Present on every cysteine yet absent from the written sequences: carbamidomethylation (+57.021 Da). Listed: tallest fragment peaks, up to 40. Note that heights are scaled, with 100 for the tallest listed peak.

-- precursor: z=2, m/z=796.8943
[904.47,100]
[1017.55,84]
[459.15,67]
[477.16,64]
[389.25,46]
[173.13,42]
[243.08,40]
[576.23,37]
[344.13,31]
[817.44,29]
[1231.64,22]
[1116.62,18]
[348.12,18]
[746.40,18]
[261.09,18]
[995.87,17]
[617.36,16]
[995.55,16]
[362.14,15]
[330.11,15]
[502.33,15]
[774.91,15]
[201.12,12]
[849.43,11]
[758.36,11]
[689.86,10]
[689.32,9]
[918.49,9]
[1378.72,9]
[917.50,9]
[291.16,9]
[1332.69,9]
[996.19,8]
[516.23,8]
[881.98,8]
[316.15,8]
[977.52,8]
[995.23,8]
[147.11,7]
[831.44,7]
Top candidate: (ac)-SMTDVLSAEDIK(gg)K (confidence 98%)
Modifications: acetylation on the N-terminus and a diglycine remnant of ubiquitin on K12 | Elemental formula: C66H113N17O26S | Share of listed intensity explained: 82% | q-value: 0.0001 | Source protein: Parvalbumin alpha (Pvalb, P32848) | Residues: 2-14 | Protein's organism: Mus musculus
Ions assigned:
904.47 → y7
1017.55 → y8
459.15 → b4-H2O
477.16 → b4
389.25 → y2
173.13 → internal LS-CO
243.08 → b2-H2O
576.23 → b5
344.13 → b3-H2O
817.44 → y6
1231.64 → y10
1116.62 → y9
348.12 → internal MTD
746.40 → y5
261.09 → b2
617.36 → y4
362.14 → b3
330.11 → internal MTD-H2O
502.33 → y3
201.12 → internal LS
689.32 → b6
1332.69 → y11
316.15 → internal TDV
147.11 → y1

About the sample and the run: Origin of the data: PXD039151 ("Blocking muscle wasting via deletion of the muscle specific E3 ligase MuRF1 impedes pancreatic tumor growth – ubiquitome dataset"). organism=Mus musculus. Sample conditions: material: tibialis anterior muscle (pooled); extract: diGly (K-ε-GG) ubiquitin remnant peptide enrichment. The protease used was trypsin. Mass spectrometer: Orbitrap Fusion Lumos. Fragmentation method: HCD.